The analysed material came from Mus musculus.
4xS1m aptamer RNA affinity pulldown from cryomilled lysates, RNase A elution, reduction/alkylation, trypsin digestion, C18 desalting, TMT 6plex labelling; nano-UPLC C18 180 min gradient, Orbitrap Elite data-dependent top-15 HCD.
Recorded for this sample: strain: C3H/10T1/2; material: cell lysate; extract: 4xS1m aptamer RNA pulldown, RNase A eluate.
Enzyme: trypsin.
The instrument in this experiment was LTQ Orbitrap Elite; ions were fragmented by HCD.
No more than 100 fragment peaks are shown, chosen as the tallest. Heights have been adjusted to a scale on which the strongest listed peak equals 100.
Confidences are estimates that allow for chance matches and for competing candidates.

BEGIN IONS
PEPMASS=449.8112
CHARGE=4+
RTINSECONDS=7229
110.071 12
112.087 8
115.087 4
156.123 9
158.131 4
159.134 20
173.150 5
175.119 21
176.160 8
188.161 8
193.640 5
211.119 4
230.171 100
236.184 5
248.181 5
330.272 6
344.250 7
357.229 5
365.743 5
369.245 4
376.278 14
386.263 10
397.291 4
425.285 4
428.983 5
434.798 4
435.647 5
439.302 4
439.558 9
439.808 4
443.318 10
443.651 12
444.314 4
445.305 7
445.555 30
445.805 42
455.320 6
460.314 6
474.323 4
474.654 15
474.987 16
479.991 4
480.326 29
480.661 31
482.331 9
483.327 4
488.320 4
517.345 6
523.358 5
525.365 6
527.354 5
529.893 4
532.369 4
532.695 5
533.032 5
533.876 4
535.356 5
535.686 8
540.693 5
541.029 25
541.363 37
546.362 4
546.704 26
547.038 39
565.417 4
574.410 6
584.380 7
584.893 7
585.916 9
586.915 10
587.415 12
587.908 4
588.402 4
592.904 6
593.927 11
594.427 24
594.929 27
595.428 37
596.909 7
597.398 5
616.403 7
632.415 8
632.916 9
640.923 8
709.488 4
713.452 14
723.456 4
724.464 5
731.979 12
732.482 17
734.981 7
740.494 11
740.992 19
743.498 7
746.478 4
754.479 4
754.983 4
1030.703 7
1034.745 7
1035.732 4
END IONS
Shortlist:
- [TMT6plex]-RILPK[TMT6plex]PTRK[TMT6plex] [99%]
Mods: a TMT 6/10/11-plex tag on the N-terminus, a TMT 6/10/11-plex tag on K5 and a TMT 6/10/11-plex tag on K9; Calculated mass: 1795.2128 Da; Error: +1.6 ppm; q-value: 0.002
Annotated peaks: R-NH3 immonium at 112.087 | b1(2+) at 193.640 | whole tag at 230.171 | y4-NH3(2+) at 357.229 | y4(2+) at 365.743 | y1 at 376.278 | prec-H2O(4+) at 445.305 | prec-NH3(4+) at 445.555 | prec-NH3(4+) 13C at 445.805 | b8(3+) at 474.323 | b2-NH3 at 482.331 | b5-NH3(2+) at 525.365 | y2 at 532.369 | b5(2+) at 533.876 | y5-H2O(2+) at 535.356 | y6-NH3(2+) at 584.380 | y6(2+) at 592.904 | b3-H2O at 594.427 | y3-NH3 at 616.403 | y7-NH3(2+) at 640.923 | b4 at 709.488 | y4-NH3 at 713.452